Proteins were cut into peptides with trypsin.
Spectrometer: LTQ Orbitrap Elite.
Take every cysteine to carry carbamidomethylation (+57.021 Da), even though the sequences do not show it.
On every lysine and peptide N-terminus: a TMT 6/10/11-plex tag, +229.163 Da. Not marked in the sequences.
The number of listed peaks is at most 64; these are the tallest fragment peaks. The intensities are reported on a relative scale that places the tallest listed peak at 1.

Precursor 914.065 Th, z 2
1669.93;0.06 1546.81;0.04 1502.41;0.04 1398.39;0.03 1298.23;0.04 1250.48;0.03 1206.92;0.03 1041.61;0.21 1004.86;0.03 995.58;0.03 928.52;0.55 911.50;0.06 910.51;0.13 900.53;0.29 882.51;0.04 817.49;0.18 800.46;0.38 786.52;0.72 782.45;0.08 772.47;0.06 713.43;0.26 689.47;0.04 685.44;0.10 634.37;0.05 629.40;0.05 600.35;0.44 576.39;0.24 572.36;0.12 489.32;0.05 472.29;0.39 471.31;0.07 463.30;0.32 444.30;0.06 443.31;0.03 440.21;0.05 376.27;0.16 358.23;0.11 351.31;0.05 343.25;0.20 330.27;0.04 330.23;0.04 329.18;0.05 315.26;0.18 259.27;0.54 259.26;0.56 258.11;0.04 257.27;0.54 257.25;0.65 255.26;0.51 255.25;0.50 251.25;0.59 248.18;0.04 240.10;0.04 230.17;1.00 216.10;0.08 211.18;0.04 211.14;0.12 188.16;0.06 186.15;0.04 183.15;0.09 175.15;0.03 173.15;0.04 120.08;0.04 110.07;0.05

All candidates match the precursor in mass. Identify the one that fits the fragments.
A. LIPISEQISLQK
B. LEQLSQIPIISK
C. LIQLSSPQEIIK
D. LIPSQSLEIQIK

Choice B, LEQLSQIPIISK. The b and y ion matches total 2 for A, 12 for B, 2 for C and 2 for D.

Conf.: firm
Fragment annotation: whole tag (230.17), y(5) (786.52), b(6) (928.52), b(3) (600.35), b(2) (472.29), b(5) (800.46), y(2) (463.30), a(6) (900.53), b(4) (713.43), y(3) (576.39), b(7) (1041.61), b(1) (343.25), a(1) (315.26), y(1) (376.27), b(6)-H2O (910.51), a(3) (572.36), a(4) (685.44), b(5)-H2O (782.45), a(5) (772.47), b(6)-NH3 (911.50), a(2) (444.30), internal-QLS (329.18), y(4) (689.47)